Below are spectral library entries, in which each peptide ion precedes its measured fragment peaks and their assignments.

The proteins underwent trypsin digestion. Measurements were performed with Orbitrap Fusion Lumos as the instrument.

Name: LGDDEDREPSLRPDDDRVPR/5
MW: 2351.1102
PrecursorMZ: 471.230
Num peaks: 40
127.050 3
173.128 3
175.119 3 y1
255.108 2
272.171 4 y2
371.246 3
527.340 20 y4
573.336 2
625.341 3 y5-NH3
642.357 3
642.366 100 y5
757.393 9 y6
781.383 7
789.301 5
790.835 2
817.296 8
969.470 5 y8
1066.524 7
1111.009 2 y19-H2O++
1181.549 4
1308.664 2 y11-NH3
1310.595 10
1405.716 4 y12-NH3
1422.742 26 y12
1425.621 13
1482.642 12
1525.681 7
1540.648 10
1597.670 63
1707.881 6 y14
1712.705 5
1805.887 7 y15-NH3
1822.916 4 y15
1916.913 3
1934.935 7 y16-NH3
1951.955 7 y16
2049.958 10 y17-NH3
2066.985 12 y17
2182.011 9 y18
2239.029 71 y19
How sure: 0.99

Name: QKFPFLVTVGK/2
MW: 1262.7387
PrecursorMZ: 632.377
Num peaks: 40
110.071 8
120.081 13 F immonium
129.102 49 y1-H2O
130.086 7 y1-NH3
147.112 18 y1
199.180 6
204.134 26 y2
217.133 7 int. FP-CO
222.123 14
239.150 40 b2-H2O
240.133 34 b2-NH3
245.128 11 int. FP
257.159 8 b2
260.196 13
303.203 9 y3
304.163 6
340.187 9
358.211 26 int. PFL
369.191 15
386.215 8 b3-H2O
387.201 29 b3-NH3
404.244 30 y4
405.234 8
457.281 11 int. PFLV
503.320 13 y5
540.318 17
558.328 9 int. PFLVT
599.378 9 y6-NH3
616.399 9 y6
639.382 13
642.359 8
657.391 7 int. PFLVTV
664.376 33
763.469 9 y7
860.521 100 y8
874.513 10
1003.554 43
1007.591 43 y9
1245.731 36
1262.745 70
How sure: 0.99

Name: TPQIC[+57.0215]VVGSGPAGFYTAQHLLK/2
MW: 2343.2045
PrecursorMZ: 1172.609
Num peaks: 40
101.071 66 Q immonium
171.113 19 a2
214.154 16
226.118 70 int. PQ
251.150 24 int. HL
260.106 16 int. C[+57.0215]V
274.122 17 int. IC[+57.0215]
309.155 17 b3-H2O
327.165 49 b3
339.202 61 int. PQI
373.189 22 int. IC[+57.0215]V
385.154 18
412.254 26 a4
440.249 64 b4
499.233 24 int. PQIC[+57.0215]
509.273 16
510.341 44 y4
572.283 22 a5
582.269 26 b5-H2O
598.301 27 int. PQIC[+57.0215]V
600.279 53 b5
638.394 19 y5
681.342 30 b6-H2O
699.348 53 b6
709.436 17 y6
798.414 19 b7
810.479 30 y7
973.526 29
1030.480 17
1143.573 20
1174.528 26
1177.632 19 y10
1256.631 17
1345.724 43 y12
1400.689 19
1402.758 27 y13
1489.756 17
1546.801 100 y15
1548.775 20
1645.863 60 y16
How sure: 0.99